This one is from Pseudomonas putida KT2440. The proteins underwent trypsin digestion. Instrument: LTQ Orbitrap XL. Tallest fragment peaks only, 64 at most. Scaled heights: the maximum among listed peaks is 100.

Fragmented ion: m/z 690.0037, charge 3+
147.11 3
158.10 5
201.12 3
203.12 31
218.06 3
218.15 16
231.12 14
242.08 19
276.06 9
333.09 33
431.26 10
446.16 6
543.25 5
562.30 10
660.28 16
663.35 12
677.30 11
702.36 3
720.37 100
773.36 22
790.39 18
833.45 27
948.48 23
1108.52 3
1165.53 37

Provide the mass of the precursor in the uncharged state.
Multiplying (m/z − 1.00728) by 3 gives a neutral mass of 2066.989 Da.

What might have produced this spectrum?
MVFNGGALIGC(cam)DLGTMNVAK
Probability correct: 99%
Not ruled out: none

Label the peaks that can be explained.
147.11  y1
218.15  y2
431.26  y4
562.30  y5
663.35  y6
720.37  y7
833.45  y8
948.48  y9
1165.53  y11
231.12  b2
677.30  b7
790.39  b8
201.12  y2-17
702.36  y7-18
660.28  b7-17
773.36  b8-17
203.12  a2
218.06  int GC(cam)
276.06  int C(cam)D
333.09  int GC(cam)D

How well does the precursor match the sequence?
The expected m/z is 690.0057, making the error -2.8 ppm.

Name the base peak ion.
The m/z 720.37 peak is y7, meaning the last 7 residues (GTMNVAK), charge 1+.

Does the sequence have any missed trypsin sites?
Missed cleavages: none.